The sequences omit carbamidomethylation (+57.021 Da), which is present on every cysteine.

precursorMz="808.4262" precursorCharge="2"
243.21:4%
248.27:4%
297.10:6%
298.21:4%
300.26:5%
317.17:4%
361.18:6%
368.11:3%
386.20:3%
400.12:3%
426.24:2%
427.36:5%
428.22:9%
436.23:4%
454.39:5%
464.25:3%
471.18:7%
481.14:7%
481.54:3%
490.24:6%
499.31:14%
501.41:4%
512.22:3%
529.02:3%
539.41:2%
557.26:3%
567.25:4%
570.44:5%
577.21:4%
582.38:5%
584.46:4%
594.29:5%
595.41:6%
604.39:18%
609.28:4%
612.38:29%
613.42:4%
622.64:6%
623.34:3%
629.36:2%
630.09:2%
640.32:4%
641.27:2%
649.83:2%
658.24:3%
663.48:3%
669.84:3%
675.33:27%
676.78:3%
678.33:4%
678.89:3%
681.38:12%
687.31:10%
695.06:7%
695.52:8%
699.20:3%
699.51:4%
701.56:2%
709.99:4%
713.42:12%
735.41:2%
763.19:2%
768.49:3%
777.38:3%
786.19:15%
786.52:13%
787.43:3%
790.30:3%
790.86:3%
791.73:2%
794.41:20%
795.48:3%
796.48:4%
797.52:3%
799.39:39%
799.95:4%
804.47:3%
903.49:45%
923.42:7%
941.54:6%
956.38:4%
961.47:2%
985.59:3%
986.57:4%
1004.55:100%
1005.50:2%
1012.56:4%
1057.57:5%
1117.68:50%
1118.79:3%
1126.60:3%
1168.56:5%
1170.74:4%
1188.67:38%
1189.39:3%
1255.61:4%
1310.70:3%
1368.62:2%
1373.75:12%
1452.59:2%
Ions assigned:
- y2 +TK, 248.27
- y3 +L, 361.18
- y4 +E, 490.24
- y5 +N, 604.39
- y6 +A, 675.33
- y7 +E, 804.47
- y8 +V, 903.49
- y9 +T, 1004.55
- y10 +L, 1117.68
- y11 +A, 1188.67
- y13 +GQ, 1373.75
- y13²⁺, 687.31
- b2 +LE, 243.21
- b3 +G, 300.26
- b4 +Q, 428.22
- b5 +A, 499.31
- b6 +L, 612.38
- b7 +T, 713.42
- b9 +VE, 941.54
- b10 +A, 1012.56
- b11 +N, 1126.60
- b12 +E, 1255.61
- y7-H2O, 786.52
- y9-H2O, 986.57
- y11-H2O, 1170.74
- b6-H2O, 594.29
- b6-NH3, 595.41
- b7-H2O, 695.52
- b8-H2O, 794.41
- b9-H2O, 923.42
- a6, 584.46
- parent-H2O²⁺, 799.39
- b6 13C, 613.42
- y9 13C, 1005.50
- y10 13C, 1118.79
Best candidate: LEGQALTVEANELTK
Match confidence: high, 99%
Could also be: -
Theoretical neutral mass: 1614.8465 Da
Precursor mass error: -5.3 ppm
Matched intensity: 68%
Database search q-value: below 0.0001
Stretches of unproven order: L1-E2, T14-K15

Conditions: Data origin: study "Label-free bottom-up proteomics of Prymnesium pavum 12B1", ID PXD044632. The sample originates from Prymnesium parvum. The sample: strain: 12B1; material: lyophilized cell pellet; extract: tryptic peptides (urea/SDS lysate). The proteins were cleaved with trypsin. Instrument: Orbitrap Fusion (fragmentation by CID). Expect fragment mass errors of up to 0.5 m/z.